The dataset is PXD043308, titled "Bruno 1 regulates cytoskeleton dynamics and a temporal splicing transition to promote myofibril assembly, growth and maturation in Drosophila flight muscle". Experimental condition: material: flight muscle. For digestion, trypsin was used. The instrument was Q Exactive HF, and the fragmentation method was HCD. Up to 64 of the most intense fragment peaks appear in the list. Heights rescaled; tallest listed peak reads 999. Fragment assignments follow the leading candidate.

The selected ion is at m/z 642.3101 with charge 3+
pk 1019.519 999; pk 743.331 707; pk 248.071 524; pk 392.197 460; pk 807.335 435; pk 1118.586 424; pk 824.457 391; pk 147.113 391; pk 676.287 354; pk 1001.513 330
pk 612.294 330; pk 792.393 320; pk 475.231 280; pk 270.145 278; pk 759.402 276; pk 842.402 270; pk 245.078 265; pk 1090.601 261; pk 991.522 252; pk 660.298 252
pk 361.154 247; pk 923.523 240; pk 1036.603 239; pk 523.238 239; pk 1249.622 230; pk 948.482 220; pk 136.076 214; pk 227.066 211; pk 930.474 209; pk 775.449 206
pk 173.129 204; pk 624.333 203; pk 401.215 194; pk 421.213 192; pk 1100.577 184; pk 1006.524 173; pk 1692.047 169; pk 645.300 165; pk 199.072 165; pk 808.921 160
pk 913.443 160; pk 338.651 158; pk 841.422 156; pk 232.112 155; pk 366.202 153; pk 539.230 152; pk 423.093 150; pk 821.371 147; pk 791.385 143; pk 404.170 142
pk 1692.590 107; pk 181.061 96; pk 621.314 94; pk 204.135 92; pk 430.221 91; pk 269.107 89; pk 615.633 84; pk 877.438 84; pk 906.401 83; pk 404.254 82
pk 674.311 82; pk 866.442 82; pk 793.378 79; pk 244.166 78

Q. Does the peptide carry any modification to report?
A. Yes, modified as follows: oxidation on M13.

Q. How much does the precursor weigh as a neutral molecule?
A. Computed: 1923.908 Da. Method: (m/z − 1.00728) × 3.

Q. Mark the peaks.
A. y(1) +K 147.113 | y(4) +GGM 392.197 | y(5) +M(ox) 539.230 | y(6) +H 676.287 | y(6)++ 338.651 | y(7) +M 807.335 | y(7)++ 404.170 | y(8) +V 906.401 | y(14)++ 791.385 | b(2) +ED 245.078 | b(7) 877.438 | b(8) +A 948.482 | b(9) +A 1019.519 | b(10) +V 1118.586 | b(11) +M 1249.622 | y(5)-CH4SO 475.231 | y(6)-CH4SO 612.294 | y(7)-CH4SO 743.331 | y(8)-CH4SO 842.402 | y(9)-CH4SO 913.443 | b(2)-H2O 227.066 | b(5)-H2O 645.300 | b(7)-H2O++ 430.221 | b(8)-H2O 930.474 | b(9)-H2O 1001.513 | b(10)-H2O 1100.577 | a(9) 991.522 | internal-MH 269.107 | immonium Y 136.076

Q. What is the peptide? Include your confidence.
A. EDVYRITAAVMHM(ox)GGMK
P(correct): 95%
Apparently also in the isolation window: SC(cam)LVSLGYSIGK (2+, m/z 642.34): y(2) 204.135 | b(2) 248.071 | b(3) 361.154 | y(4) 404.254 | y(6) 624.333 | y(8) 824.457 | y(9) 923.523 | y(10) 1036.603